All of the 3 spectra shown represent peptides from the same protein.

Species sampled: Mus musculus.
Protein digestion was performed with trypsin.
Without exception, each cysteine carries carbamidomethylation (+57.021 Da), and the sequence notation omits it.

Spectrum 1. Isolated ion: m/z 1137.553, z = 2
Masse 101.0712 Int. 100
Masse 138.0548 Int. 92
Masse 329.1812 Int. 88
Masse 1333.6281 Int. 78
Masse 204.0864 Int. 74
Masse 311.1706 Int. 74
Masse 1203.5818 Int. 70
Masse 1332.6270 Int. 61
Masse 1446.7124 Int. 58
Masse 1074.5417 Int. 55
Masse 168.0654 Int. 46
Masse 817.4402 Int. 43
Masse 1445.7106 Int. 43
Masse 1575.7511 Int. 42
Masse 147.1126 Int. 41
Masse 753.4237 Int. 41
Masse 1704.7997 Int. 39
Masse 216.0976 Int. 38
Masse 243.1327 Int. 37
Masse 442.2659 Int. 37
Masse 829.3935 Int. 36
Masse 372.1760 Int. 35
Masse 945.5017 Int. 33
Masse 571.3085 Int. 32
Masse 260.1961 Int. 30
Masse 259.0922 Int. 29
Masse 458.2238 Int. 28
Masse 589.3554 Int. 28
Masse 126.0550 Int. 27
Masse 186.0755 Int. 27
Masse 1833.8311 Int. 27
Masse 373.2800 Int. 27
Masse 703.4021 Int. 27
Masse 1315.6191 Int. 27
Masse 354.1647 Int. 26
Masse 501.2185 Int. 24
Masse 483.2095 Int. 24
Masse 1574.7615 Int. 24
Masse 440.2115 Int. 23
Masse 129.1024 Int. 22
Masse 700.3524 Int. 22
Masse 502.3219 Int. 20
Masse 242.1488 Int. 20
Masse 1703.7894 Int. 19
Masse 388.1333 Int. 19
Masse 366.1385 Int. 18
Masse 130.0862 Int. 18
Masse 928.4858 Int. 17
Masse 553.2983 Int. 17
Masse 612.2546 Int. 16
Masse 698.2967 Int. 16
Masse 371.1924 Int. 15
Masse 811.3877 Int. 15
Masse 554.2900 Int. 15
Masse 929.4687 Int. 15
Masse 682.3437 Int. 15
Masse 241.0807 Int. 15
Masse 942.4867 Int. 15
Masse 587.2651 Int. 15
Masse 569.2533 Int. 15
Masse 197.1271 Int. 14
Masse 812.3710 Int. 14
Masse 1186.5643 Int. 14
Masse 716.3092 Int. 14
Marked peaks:
ion	m/z
imm(Q)	101.0712
y1-18	129.1024
y1-17	130.0862
y1	147.1126
int SQ	216.0976
int EE-18	241.0807
int QL	242.1488
int LE	243.1327
int EE	259.0922
y2	260.1961
b3-18	311.1706
b3	329.1812
int LEE-18	354.1647
int QLE	371.1924
int LEE	372.1760
y3	373.2800
int EEE	388.1333
b4	442.2659
int SQLE	458.2238
int LEEE	501.2185
y4	502.3219
b5-18	553.2983
b5	571.3085
y5	589.3554
b6-18	682.3437
b6	700.3524
y6	703.4021
b7-18	811.3877
b7-17	812.3710
y7	817.4402
b7	829.3935
b8	942.4867
y8	945.5017
y9	1074.5417
y10-17	1186.5643
y10	1203.5818
y11	1332.6270
y11 iso1	1333.6281
y12	1445.7106
y12 iso1	1446.7124
y13	1574.7615
y14	1703.7894
y14 iso1	1704.7997
What it could be:
- LSQLEEELEEEQNNSELLK | firm

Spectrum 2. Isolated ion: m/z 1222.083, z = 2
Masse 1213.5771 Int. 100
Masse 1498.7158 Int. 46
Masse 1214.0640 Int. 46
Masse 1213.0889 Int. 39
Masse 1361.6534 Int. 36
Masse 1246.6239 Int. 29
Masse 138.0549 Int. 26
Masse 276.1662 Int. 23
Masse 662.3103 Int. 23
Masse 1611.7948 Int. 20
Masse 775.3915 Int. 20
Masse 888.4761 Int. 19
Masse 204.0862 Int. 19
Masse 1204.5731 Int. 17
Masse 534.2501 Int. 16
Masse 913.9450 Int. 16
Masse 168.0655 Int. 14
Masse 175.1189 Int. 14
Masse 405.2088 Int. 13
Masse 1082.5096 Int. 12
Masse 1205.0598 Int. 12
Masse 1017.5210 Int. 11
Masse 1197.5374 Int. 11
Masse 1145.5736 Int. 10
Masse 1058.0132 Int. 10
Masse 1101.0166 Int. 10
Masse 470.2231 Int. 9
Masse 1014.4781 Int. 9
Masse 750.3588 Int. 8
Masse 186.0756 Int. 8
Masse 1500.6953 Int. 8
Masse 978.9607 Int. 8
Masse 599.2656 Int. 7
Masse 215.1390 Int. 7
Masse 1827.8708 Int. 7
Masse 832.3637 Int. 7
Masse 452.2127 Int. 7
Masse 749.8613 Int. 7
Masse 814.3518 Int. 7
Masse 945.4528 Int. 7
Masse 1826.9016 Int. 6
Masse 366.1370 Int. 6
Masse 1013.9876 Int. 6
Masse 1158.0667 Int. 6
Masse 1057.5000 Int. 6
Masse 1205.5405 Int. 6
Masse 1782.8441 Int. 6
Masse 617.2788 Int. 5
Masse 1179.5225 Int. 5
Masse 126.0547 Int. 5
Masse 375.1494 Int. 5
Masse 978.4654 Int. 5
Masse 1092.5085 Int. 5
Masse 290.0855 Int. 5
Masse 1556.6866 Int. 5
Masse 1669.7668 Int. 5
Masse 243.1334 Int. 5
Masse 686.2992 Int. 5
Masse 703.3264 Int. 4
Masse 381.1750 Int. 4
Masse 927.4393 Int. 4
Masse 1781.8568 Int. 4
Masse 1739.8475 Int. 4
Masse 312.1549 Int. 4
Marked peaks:
ion	m/z
y1	175.1189
a2	215.1390
b2	243.1334
y2	276.1662
b3-18	312.1549
int SSAE	375.1494
y3	405.2088
b5-18	470.2231
y4	534.2501
b11^2	599.2656
b6	617.2788
y5	662.3103
b7-18	686.2992
y12^2	749.8613
y12^2 iso1	750.3588
y6	775.3915
b8-18	814.3518
b8	832.3637
y7	888.4761
y15^2	913.9450
b9-18	927.4393
b9	945.4528
y16^2	978.4654
y16^2 iso1	978.9607
y17^2	1013.9876
y8	1017.5210
y18^2	1057.5000
b10	1082.5096
y19-17^2	1092.5085
y19^2	1101.0166
y9	1145.5736
b11-18	1179.5225
b11	1197.5374
prec-18^2	1213.0889
prec-17^2	1213.5771
y10	1246.6239
y11	1361.6534
y12	1498.7158
y13	1611.7948
y14	1739.8475
b16	1781.8568
y15	1826.9016
What it could be:
- ELSSAESQLHDTQELLQEETR | firm

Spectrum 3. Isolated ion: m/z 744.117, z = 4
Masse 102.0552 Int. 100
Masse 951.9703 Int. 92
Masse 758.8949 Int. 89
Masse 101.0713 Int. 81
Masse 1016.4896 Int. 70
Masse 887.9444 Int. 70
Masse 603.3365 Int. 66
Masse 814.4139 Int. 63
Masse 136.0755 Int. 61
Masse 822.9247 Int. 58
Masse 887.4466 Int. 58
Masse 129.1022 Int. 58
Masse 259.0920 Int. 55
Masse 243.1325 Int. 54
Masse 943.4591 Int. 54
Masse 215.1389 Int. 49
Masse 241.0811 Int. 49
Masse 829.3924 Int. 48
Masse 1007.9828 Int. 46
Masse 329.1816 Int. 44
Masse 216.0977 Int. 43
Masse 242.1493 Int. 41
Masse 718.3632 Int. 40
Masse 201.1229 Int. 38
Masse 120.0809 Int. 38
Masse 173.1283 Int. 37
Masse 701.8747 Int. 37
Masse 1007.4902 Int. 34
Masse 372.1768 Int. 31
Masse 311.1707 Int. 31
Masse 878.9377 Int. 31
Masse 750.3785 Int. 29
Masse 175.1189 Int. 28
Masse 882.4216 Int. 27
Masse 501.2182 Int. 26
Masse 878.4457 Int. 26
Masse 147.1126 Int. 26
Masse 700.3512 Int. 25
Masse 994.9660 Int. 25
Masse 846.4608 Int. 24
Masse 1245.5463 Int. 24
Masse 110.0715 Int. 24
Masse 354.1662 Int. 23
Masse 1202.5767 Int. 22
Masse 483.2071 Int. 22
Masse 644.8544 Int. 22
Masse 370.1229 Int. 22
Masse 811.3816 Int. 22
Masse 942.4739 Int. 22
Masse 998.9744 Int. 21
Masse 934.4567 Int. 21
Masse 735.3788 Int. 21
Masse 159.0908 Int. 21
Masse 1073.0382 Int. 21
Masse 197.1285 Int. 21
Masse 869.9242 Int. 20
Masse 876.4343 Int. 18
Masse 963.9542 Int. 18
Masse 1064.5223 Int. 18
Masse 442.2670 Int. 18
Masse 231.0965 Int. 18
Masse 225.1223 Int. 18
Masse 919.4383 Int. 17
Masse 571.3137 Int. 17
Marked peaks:
ion	m/z
imm(Q)	101.0713
imm(E)	102.0552
imm(H)	110.0715
y1-18	129.1022
imm(Y)	136.0755
y1	147.1126
a2	173.1283
b2	201.1229
int LE-28	215.1389
int SQ	216.0977
int LE-18	225.1223
int EE-28	231.0965
int EE-18	241.0811
int QL	242.1493
int LE	243.1325
int EE	259.0920
b3-18	311.1707
b3	329.1816
int LEE-18	354.1662
int LEE	372.1768
b4	442.2670
int LEEE	501.2182
b5	571.3137
y4	603.3365
y10^2	644.8544
b6	700.3512
y11^2	701.8747
y5	718.3632
y12-17^2	750.3785
y12^2	758.8949
b7-18	811.3816
y13-17^2	814.4139
y13^2	822.9247
b7	829.3924
y6	846.4608
y14-18^2	878.4457
y14-17^2	878.9377
y21^3	882.4216
y14^2	887.4466
y14^2 iso1	887.9444
b8	942.4739
y15-17^2	943.4591
y15^2	951.9703
y16-18^2	1007.4902
y16-17^2	1007.9828
y16^2	1016.4896
y17-17^2	1064.5223
y17^2	1073.0382
What it could be:
- LSQLEEELEEEQNNSELLKDHYRK | firm

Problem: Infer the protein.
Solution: Myosin-14 (Myh14, Q6URW6).